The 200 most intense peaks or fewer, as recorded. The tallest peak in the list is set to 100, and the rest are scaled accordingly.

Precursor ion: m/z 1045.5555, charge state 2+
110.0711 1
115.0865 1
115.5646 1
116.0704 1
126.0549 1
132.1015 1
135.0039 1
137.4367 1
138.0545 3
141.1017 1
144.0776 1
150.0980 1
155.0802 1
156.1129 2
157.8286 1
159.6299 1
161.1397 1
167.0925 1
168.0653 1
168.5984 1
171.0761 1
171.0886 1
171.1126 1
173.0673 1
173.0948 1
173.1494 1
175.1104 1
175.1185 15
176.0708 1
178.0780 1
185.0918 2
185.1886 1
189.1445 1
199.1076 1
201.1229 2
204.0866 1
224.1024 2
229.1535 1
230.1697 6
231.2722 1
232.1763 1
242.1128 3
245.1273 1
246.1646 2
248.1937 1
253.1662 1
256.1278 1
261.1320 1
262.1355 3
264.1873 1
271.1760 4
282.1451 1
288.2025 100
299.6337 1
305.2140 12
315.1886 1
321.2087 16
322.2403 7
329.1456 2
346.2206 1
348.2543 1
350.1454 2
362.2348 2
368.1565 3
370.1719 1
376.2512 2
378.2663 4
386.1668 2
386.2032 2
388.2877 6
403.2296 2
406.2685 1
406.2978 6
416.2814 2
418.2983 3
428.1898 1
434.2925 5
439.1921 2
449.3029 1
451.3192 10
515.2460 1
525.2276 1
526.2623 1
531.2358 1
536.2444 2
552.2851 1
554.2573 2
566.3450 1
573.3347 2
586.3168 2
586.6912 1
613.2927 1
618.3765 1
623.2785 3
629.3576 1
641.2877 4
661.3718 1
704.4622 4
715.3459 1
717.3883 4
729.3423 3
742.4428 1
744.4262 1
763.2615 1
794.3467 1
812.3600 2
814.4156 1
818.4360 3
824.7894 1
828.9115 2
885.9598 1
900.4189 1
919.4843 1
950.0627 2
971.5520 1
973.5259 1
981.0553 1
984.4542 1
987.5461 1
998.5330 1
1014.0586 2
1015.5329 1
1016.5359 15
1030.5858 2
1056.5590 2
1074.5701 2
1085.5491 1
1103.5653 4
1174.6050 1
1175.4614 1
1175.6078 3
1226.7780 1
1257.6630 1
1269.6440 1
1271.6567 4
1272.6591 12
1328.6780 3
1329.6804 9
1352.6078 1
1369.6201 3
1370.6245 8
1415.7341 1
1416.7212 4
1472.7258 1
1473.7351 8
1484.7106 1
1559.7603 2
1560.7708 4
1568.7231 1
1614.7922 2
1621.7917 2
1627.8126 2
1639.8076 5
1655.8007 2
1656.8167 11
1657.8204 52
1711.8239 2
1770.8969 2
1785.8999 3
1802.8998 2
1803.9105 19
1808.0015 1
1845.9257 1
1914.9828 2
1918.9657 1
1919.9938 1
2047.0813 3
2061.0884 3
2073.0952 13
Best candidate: none found
Observed mass: 2089.096 Da

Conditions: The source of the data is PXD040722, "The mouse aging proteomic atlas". Sampled organism(s): Mus musculus. Recorded for this sample: strain: C57BL/6J; genotype: wild type; mixed in run: ages 6, 15, 24 and 30 months. The proteins had been digested by trypsin. Instrument for these spectra: Orbitrap Fusion Lumos.